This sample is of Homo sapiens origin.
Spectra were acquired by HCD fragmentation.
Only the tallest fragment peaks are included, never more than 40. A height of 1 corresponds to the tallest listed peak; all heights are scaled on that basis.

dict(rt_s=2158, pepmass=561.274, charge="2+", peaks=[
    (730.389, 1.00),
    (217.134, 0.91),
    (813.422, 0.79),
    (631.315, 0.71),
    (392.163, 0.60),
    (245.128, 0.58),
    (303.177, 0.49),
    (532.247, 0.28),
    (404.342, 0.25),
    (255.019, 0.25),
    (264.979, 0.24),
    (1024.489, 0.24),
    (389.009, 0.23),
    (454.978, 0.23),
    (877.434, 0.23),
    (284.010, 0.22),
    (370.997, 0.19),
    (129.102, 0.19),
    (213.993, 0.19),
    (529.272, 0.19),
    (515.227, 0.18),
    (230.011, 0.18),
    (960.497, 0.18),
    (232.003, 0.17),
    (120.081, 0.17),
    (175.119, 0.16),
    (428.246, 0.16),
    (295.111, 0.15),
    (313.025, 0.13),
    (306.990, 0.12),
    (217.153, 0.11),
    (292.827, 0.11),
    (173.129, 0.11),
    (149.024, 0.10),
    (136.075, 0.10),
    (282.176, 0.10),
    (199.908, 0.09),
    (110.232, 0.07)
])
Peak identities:
120.081  imm F
175.119  y1
217.134  a2
245.128  b2
295.111  internal FM(ox)
303.177  y3
392.163  b3
529.272  p-CH4SO^2+
532.247  y5
631.315  y6
730.389  y7
813.422  y8-CH4SO
1024.489  y9
Proposed peptide: PFM(ox)VVNDAGR
Posterior probability: 99%
Formula: C48H76N14O15S | Taxon: Homo sapiens